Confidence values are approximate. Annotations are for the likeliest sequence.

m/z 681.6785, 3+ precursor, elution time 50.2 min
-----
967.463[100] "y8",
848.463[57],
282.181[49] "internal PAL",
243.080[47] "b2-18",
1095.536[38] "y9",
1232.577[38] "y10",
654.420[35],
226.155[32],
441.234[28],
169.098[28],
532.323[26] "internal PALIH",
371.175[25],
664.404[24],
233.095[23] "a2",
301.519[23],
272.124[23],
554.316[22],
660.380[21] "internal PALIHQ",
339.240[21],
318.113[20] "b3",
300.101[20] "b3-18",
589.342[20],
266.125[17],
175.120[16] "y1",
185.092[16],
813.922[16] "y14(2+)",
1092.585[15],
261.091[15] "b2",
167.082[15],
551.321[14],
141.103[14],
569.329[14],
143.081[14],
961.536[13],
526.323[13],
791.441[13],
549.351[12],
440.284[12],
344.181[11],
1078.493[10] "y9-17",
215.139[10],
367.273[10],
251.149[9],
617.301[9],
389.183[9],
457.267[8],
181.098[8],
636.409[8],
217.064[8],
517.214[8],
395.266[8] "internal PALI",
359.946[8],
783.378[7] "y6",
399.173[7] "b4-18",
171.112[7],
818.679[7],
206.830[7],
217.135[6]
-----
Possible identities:
- EMGVPALIHQPSYSMINR (confidence 0.90)
Molecular formula: C89H143N25O26S2; Theoretical neutral mass: 2042.0078 Da; Precursor mass error: +2.9 ppm; Intensity explained: 41%; Bond coverage: 8 of 17; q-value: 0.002; Protein: L-glyceraldehyde 3-phosphate reductase (mgrA, A0ABY6IAX9); Location: 188-205; Taxon: Streptomyces peucetius; Measured neutral mass: 2042.014 Da

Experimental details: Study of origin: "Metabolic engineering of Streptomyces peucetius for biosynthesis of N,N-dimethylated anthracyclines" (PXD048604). Origin (species): Streptomyces peucetius subsp. caesius. The proteins had been digested by trypsin. For these measurements the instrument was Q Exactive HF and fragmentation was done by HCD.